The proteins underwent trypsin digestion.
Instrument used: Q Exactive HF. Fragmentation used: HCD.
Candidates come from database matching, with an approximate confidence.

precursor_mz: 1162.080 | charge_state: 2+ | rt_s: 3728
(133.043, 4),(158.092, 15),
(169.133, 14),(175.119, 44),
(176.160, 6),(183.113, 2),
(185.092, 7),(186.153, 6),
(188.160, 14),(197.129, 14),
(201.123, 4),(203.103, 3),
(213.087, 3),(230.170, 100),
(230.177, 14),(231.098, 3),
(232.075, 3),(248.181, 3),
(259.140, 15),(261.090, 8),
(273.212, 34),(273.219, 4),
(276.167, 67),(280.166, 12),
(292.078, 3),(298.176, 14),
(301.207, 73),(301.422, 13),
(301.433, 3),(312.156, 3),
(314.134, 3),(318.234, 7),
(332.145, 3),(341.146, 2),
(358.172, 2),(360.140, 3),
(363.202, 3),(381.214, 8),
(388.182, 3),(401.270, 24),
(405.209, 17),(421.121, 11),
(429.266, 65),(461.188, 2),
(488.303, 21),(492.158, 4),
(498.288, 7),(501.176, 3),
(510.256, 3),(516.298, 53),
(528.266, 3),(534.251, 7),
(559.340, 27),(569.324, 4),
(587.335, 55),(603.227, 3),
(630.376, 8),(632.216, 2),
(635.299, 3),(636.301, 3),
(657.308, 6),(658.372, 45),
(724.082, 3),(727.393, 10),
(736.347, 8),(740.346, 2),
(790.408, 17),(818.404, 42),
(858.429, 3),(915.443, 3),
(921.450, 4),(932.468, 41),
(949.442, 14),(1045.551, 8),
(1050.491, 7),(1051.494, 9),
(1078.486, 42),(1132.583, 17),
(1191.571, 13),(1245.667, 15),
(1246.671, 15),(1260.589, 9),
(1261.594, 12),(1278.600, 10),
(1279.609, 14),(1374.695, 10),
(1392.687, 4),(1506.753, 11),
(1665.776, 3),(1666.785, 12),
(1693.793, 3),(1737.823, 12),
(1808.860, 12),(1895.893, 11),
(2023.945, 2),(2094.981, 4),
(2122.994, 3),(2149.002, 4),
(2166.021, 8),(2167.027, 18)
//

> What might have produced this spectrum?
  [TMT6plex]-AQSAAC[Carbamidomethyl]MEISLPVTTEETR (99%)

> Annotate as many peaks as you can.
175.12 [y1], 276.17 [y2], 405.21 [y3], 534.25 [y4], 635.30 [y5], 736.35 [y6], 932.47 [y8], 1045.55 [y9], 1132.58 [y10], 1245.67 [y11], 1665.78 [y14], 301.21 [b1], 429.27 [b2], 516.30 [b3], 587.34 [b4], 658.37 [b5], 818.40 [b6], 949.44 [b7], 1078.49 [b8], 1191.57 [b9], 1278.60 [b10], 158.09 [y1-NH3], 259.14 [y2-NH3], 388.18 [y3-NH3], 915.44 [y8-NH3], 498.29 [b3-H2O], 569.32 [b4-H2O], 1260.59 [b10-H2O], 273.21 [a1], 401.27 [a2], 488.30 [a3], 559.34 [a4], 630.38 [a5], 790.41 [a6], 921.45 [a7], 1050.49 [a8], 169.13 [int. PV-CO], 183.11 [int. IS-H2O], 185.09 [int. TT-H2O], 197.13 [int. PV], 201.12 [int. IS], 203.10 [int. TT], 213.09 [int. TE-H2O], 231.10 [int. TE], 232.08 [int. AC[Carbamidomethyl]], 261.09 [int. ME], 280.17 [int. SLP-H2O], 292.08 [int. C[Carbamidomethyl]M], 298.18 [int. SLP], 314.13 [int. TTE-H2O], 332.15 [int. TTE], 358.17 [int. QSAA], 360.14 [int. TEE], 421.12 [int. C[Carbamidomethyl]ME], 461.19 [int. TTEE], 492.16 [int. AC[Carbamidomethyl]ME], 528.27 [int. PVTTE], 657.31 [int. PVTTEE], 133.04 [immonium C(cam)], 230.17 [whole tag], 1051.49 [a8 isotope], 1246.67 [y11 isotope], 1261.59 [b10-H2O isotope], 1279.61 [b10 isotope]

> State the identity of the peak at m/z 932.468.
The ion y8 gives the peak at m/z 932.468; it corresponds to the last 8 residues (PVTTEETR), charge 1+.

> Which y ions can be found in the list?
y1, y2, y3, y4, y5, y6, y8, y9, y10, y11 and y14.

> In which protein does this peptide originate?
Syntaxin-binding protein 5-like (Stxbp5l, Q5DQR4), residues 790 to 808.